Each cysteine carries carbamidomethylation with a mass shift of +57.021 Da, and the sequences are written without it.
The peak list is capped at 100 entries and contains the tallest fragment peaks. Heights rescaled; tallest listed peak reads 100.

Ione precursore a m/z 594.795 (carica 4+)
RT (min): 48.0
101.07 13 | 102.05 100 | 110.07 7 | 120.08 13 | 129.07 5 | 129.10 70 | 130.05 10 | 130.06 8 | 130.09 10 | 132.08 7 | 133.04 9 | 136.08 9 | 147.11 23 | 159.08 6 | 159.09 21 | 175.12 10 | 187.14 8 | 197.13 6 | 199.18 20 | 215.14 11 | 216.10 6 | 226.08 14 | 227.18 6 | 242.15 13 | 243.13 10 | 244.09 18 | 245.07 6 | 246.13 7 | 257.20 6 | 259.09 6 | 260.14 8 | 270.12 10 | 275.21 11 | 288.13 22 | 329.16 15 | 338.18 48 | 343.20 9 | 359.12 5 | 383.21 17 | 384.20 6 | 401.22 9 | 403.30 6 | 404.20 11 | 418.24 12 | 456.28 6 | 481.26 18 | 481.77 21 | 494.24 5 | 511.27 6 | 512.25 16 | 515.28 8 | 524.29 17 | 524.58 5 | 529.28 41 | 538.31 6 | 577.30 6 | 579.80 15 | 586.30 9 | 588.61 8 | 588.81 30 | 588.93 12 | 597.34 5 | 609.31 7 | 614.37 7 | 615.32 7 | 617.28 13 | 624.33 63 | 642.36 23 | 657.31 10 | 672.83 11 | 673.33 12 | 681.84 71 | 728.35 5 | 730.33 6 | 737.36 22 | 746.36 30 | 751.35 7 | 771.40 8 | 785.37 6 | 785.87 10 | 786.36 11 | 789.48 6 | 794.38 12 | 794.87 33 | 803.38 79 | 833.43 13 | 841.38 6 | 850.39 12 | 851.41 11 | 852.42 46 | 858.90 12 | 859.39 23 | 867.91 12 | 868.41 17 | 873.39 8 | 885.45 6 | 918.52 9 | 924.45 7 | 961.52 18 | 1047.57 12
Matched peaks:
147.11  y1
275.21  y2
403.30  y3
789.48  y6
918.52  y7
1047.57  y8
524.29  y8^2
588.81  y9^2
624.33  y10^2
681.84  y11^2
746.36  y12^2
803.38  y13^2
867.91  y14^2
924.45  y15^2
288.13  b2
401.22  b3
529.28  b4
642.36  b5
771.40  b6
885.45  b7
129.10  y1-H2O
130.09  y1-NH3
257.20  y2-H2O
515.28  y8-H2O^2
579.80  y9-H2O^2
615.32  y10-H2O^2
672.83  y11-H2O^2
673.33  y11-NH3^2
737.36  y12-H2O^2
794.38  y13-H2O^2
794.87  y13-NH3^2
858.90  y14-H2O^2
859.39  y14-NH3^2
270.12  b2-H2O
383.21  b3-H2O
511.27  b4-H2O
512.25  b4-NH3
868.41  b7-NH3
260.14  a2
187.14  internal TL-CO
197.13  internal TL-H2O
215.14  internal TL
216.10  internal EN-CO
226.08  internal EN-H2O
242.15  internal LQ
243.13  internal LE
244.09  internal EN
259.09  internal EE
343.20  internal TLQ
359.12  internal NED
456.28  internal TLQL
101.07  imm Q
102.05  imm E
159.09  imm W
Likeliest peptide: WTLQLENEDAEEEEEKKKK - firm, 99%
Mods: none
Explained intensity: 67%
Backbone bonds with an ion: 15 of 18
Stretches of unproven order: W1-T2, E14-K16

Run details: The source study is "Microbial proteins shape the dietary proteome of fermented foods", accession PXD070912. Sample conditions: material: tempeh; extract: SDS lysate, S-Trap tryptic peptides. The peptides come from proteins digested with trypsin. Peptides were fragmented with HCD and the spectra were recorded on Orbitrap Exploris 480.